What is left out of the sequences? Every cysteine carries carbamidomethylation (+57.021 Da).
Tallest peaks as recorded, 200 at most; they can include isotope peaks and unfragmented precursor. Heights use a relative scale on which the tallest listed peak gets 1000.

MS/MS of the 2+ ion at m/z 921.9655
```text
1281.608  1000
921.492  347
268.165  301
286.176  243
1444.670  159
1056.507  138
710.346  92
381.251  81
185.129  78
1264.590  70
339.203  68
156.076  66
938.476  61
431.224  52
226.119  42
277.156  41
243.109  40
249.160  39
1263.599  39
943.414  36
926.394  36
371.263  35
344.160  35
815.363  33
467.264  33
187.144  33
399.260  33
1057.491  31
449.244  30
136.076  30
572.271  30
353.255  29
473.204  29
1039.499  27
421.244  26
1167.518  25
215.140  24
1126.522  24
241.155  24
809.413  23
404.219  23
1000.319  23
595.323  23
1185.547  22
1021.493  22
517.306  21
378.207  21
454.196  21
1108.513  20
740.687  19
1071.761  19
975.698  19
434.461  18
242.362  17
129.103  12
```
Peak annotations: 156.076 = y1 +H, 243.109 = y2 +S, 344.160 = y3 +T, 473.204 = y4 +E, 572.271 = y5 +V, 815.363 = y7 +QD, 943.414 = y8 +Q, 1056.507 = y9 +L, 1281.608 = y11 +PQ, 1444.670 = y12 +Y, 185.129 = b2 +LA, 286.176 = b3 +T, 399.260 = b4 +L, 926.394 = y8-NH3, 1167.518 = y10-NH3, 1263.599 = y11-H2O, 1264.590 = y11-NH3, 268.165 = b3-H2O, 381.251 = b4-H2O, 371.263 = a4, 187.144 = TL-CO internal, 215.140 = TL internal, 226.119 = PQ internal, 249.160 = LY-CO internal, 277.156 = LY internal, 339.203 = PQL internal, 449.244 = ATLY internal, 467.264 = PQLQ internal, 595.323 = PQLQQ internal, 710.346 = PQLQQD internal, 136.076 = immonium Y
Possible identities:
1. LATLYPQLQQDVETSH (99%)
Modifications: none
Molecular formula: C81H127N21O28
Precursor error: +0.3 ppm
Share of listed intensity explained: 76%
Cleavages seen: 12 of 15
Protein match: Protein asunder (LOC113492016, A0A7E5V9Y0)
Location: 607-622
Taxon: Trichoplusia ni
Neutral mass: 1841.916 Da
Order not fixed by the main ion series: L1-A2, P6-Q7, Q10-D11

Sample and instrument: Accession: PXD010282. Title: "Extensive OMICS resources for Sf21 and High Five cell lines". Species listed for the study: Spodoptera frugiperda and Trichoplusia ni. The sample: strain: High Five; material: cells; extract: tryptic peptides, high pH reversed-phase prefractionated; method: MaxQuant Andromeda peak list, HCD FTMS. Peptides were generated by digestion with trypsin. The peak lists were processed by MaxQuant, which moves fragments of known charge to their 1+ m/z.